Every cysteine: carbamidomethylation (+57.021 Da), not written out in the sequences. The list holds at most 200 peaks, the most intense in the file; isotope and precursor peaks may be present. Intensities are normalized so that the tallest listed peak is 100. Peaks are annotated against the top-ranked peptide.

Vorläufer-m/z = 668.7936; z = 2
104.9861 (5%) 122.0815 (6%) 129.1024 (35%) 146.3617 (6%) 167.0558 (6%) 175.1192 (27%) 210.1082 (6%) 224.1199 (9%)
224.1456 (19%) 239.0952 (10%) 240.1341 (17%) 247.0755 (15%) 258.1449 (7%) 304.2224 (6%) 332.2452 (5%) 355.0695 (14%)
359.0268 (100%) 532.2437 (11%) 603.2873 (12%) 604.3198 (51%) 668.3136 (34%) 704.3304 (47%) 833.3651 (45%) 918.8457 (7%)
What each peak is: 175.1192 is y1, 532.2437 is y5, 603.2873 is y6, 704.3304 is y7, 833.3651 is y8, 247.0755 is b2
Peptide: MDEKETANGGER
Certainty: confident
Cleavages seen: 6 of 11; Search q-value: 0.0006

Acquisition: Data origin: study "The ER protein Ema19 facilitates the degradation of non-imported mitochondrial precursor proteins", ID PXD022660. The study covers Chlamydomonas reinhardtii and Saccharomyces cerevisiae. Sample details: material: cell lysate; medium: full medium with 2% glucose; extract: GFP-Trap co-immunoprecipitation, on-bead tryptic digest. Proteins were cut into peptides with trypsin. Source instrument: Q Exactive HF. Fragments with a clear isotope pattern were recalculated as singly charged ions.